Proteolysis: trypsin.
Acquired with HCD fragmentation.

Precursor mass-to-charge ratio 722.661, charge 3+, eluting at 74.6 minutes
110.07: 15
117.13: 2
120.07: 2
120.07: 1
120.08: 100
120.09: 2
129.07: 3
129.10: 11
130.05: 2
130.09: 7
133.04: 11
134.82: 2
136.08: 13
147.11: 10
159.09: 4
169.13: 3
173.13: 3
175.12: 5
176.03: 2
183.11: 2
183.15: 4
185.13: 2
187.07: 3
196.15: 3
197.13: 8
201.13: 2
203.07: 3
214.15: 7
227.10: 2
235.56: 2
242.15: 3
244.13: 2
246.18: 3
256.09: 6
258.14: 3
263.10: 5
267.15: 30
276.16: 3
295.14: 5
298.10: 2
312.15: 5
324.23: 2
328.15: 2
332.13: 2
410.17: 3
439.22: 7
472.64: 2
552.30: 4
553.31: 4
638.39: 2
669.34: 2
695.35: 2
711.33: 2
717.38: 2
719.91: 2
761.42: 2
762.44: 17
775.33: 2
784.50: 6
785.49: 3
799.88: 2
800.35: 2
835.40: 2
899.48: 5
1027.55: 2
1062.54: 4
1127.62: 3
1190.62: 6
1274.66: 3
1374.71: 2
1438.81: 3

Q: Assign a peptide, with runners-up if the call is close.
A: FFDSAC(cam)TM(ox)GAYHPLLYEK [99%]

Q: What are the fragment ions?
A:
m/z 120.08: immonium F
m/z 267.15: a(2)
m/z 762.44: y(6)
m/z 110.07: immonium H
m/z 136.08: immonium Y
m/z 129.10: y(1)-H2O
m/z 133.04: immonium C(cam)
m/z 147.11: y(1)
m/z 439.22: y(3)
m/z 130.09: y(1)-NH3
m/z 1190.62: y(10)
m/z 263.10: int. FD
m/z 295.14: b(2)
m/z 552.30: y(4)
m/z 410.17: b(3)
m/z 129.07: int. GA
m/z 203.07: int. DS
m/z 276.16: y(2)
m/z 258.14: y(2)-H2O
m/z 799.88: y(13)++
m/z 324.23: int. PLL
m/z 1374.71: y(12)-CH4SO
m/z 711.33: y(12)-NH3++
m/z 835.40: y(14)++
m/z 669.34: y(11)++